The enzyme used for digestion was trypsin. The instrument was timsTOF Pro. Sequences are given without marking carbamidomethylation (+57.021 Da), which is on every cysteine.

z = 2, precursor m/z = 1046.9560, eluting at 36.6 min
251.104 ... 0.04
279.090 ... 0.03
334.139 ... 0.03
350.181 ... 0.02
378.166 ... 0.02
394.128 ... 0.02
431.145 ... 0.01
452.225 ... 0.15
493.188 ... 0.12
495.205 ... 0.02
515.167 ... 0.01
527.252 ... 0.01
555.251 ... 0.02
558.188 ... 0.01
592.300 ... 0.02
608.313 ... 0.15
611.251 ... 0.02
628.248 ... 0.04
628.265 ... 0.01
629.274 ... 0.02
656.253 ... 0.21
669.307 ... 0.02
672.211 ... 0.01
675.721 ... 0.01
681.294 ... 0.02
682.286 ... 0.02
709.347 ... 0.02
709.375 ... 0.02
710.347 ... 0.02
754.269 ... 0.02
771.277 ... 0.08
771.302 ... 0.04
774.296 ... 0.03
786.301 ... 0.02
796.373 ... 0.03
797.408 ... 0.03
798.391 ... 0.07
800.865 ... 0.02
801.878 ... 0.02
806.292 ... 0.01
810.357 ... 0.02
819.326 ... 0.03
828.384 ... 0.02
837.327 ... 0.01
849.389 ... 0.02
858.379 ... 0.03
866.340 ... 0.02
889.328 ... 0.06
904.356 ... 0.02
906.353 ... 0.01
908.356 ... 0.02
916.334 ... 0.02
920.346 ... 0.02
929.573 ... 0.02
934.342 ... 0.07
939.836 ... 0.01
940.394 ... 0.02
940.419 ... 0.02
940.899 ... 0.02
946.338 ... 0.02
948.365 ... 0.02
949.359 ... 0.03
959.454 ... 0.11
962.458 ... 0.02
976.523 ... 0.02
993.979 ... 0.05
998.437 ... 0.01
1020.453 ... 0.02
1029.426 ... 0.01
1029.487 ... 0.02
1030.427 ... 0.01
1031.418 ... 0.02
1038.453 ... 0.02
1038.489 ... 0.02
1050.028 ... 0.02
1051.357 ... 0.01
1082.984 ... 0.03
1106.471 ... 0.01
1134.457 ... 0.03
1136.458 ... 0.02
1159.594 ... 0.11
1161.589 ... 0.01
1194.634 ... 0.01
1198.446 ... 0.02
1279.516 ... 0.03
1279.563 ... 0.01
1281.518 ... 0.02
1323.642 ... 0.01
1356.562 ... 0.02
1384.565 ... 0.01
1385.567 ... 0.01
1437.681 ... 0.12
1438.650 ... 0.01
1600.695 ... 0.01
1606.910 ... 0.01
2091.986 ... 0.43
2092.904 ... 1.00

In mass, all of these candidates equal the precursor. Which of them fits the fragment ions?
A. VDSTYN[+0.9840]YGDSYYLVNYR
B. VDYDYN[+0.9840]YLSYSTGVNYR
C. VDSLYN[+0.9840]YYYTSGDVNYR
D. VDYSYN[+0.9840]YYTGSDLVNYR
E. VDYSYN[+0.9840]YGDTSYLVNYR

B, sequence VDYDYN[+0.9840]YLSYSTGVNYR.

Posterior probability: 0.99
Identified fragments:
ion	m/z
b3+	378.17
y3+	452.23
b4+	493.19
int YLSY	527.25
y5+	608.31
b5+	656.25
y6+	709.38
b6-NH3+	754.27
b6+	771.28
y13++	800.87
y14-H2O++	849.39
y14++	858.38
a7+	906.35
b7-H2O+	916.33
b7+	934.34
y8+	959.45
b8-H2O+	1029.43
b8-H2O+ isotope	1030.43
precursor-NH3++	1038.45
a9+	1106.47
b9+	1134.46
y10+	1159.59
b10-H2O+	1279.52
a11+	1356.56
b11+	1384.57
b11+ isotope	1385.57
y12+	1437.68
precursor+	2092.90